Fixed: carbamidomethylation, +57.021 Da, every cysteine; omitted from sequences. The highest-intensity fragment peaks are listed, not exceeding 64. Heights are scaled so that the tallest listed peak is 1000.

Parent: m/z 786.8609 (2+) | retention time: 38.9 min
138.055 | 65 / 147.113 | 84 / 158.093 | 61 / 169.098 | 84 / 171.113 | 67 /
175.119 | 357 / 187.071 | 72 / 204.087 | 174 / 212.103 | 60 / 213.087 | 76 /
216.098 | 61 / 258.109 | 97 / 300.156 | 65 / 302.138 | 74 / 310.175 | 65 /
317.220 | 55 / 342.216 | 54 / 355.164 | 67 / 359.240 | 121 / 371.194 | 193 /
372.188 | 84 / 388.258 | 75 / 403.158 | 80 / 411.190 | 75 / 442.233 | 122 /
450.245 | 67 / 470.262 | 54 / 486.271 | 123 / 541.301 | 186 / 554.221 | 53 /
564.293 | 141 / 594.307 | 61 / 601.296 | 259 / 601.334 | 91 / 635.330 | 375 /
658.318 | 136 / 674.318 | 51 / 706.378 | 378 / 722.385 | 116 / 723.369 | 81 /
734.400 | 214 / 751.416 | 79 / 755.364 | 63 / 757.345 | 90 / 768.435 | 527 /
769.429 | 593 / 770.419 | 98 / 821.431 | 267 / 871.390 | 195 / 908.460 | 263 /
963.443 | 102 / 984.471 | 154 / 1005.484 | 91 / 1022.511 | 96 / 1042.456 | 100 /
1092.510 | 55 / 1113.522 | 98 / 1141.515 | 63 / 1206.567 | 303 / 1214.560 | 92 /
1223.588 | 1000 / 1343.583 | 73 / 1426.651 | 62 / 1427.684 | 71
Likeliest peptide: QTETELNANEMHR - probable, 90%
Mods: none
Elemental formula: C62H101N21O25S
Monoisotopic mass: 1571.6998 Da
Intensity explained: 13%
Cleavages seen: 6 of 12
Protein: Uncharacterized protein (g.30992, A0A1B6GH00)
Residues: 45-57
Interpreted peaks:
- 158.09: y1-NH3
- 175.12: y1
- 212.10: b2-H2O
- 213.09: b2-NH3
- 757.35: y6
- 871.39: y7
- 984.47: y8
- 1113.52: y9
- 1214.56: y10
- 1426.65: y12-H2O

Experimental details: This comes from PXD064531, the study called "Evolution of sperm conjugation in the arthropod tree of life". Experimental condition: organism: Cuerna striata; material: spermatostyles (pooled from several males); extract: SDS-PAGE gel slice, in-gel tryptic digest; fraction: gel slice 3. Proteins were subjected to digestion with trypsin. Mass spectrometer used: Orbitrap Fusion Lumos.